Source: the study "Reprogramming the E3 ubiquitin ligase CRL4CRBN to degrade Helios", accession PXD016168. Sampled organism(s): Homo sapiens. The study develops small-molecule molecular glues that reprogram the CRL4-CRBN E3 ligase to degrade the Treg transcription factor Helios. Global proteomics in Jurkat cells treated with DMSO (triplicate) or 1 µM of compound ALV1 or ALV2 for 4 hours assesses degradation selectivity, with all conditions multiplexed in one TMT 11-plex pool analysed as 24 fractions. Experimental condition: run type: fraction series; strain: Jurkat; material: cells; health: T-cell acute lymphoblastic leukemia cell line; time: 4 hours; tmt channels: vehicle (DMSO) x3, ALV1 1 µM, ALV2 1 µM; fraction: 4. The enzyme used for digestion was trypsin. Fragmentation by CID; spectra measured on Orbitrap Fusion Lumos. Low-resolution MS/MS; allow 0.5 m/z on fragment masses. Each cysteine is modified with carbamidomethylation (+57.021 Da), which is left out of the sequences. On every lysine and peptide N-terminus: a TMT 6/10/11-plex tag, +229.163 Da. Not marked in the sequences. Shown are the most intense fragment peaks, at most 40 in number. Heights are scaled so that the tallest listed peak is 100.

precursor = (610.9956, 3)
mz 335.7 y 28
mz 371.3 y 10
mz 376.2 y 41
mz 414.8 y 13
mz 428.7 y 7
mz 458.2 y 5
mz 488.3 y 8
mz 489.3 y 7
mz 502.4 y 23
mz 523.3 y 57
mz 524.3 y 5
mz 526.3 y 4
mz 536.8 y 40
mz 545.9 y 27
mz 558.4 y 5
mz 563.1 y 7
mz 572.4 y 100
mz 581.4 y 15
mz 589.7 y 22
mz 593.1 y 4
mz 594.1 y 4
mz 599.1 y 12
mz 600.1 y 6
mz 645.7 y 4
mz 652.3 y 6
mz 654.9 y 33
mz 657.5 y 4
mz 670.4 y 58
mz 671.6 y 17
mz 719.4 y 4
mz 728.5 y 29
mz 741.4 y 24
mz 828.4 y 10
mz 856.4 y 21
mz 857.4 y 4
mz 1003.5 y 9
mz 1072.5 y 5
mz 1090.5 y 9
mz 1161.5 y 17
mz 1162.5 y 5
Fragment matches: 376.2: y1, 523.3: y2, 670.4: y3, 335.7: y3^2, 828.4: y5, 414.8: y5^2, 488.3: y6^2, 458.2: b2, 856.4: b6, 428.7: b6^2, 1003.5: b7, 502.4: b7^2, 1161.5: b9, 581.4: b9^2, 654.9: b10^2, 728.5: b11^2, 652.3: y3-H2O, 572.4: b9-H2O^2, 645.7: b10-H2O^2, 719.4: b11-H2O^2, 371.3: y4^2 or b5^2, 536.8: b8-H2O^2 or y7-H2O^2, 545.9: y7^2 or b8^2, 741.4: y4 or b5, 1090.5: y7 or b8, 524.3: y2+i, 857.4: b6+i, 1162.5: b9+i
ID: LDPSVDFSAFM[+15.9949]K
Confidence: confident
Chemical formula: C78[13C]8H133N15[15N]2O24S; Matched intensity: 86%; Source protein: E3 ubiquitin-protein ligase RNF213 (RNF213, Q63HN8); Protein positions: 1479-1490; Organism: Homo sapiens; Order taken from the database: L1-D2, P3-D6, S8-A9